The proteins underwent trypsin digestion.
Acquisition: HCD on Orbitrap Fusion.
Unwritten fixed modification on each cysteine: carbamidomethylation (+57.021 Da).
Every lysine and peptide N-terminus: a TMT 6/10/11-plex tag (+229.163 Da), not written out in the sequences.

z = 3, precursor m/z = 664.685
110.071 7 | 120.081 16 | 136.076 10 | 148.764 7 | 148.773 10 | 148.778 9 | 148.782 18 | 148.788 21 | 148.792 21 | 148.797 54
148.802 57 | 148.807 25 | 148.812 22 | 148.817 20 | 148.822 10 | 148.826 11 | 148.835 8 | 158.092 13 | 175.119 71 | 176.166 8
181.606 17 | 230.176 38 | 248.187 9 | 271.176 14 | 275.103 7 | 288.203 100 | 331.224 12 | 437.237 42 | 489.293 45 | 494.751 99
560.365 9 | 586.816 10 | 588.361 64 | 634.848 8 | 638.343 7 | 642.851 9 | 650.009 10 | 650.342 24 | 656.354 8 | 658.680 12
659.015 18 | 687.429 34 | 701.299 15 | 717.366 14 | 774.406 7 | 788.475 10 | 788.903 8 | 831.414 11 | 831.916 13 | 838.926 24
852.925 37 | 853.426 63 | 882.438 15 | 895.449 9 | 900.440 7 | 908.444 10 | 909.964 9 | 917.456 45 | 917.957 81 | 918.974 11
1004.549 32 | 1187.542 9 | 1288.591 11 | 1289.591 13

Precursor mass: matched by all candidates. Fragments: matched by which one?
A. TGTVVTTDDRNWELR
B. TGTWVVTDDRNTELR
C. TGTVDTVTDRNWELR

Option A.

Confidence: high
Peak labels: y(1)-NH3 (158.092), y(1) (175.119), y(2)-NH3 (271.176), y(2) (288.203), b(1) (331.224), y(6)^2 (437.237), b(3) (489.293), y(7)^2 (494.751), a(4) (560.365), b(4) (588.361), b(10)^2 (638.343), prec-H2O^3 (658.680), prec-NH3^3 (659.015), b(5) (687.429), y(5) (717.366), b(6) (788.475), y(14)^2 (831.414), y(14)^2 M+1 (831.916), b(13)^2 (852.925), b(13)^2 M+1 (853.426), b(8) (1004.549), y(9)-NH3 (1187.542), y(10)-NH3 (1288.591), y(10)-NH3 M+1 (1289.591)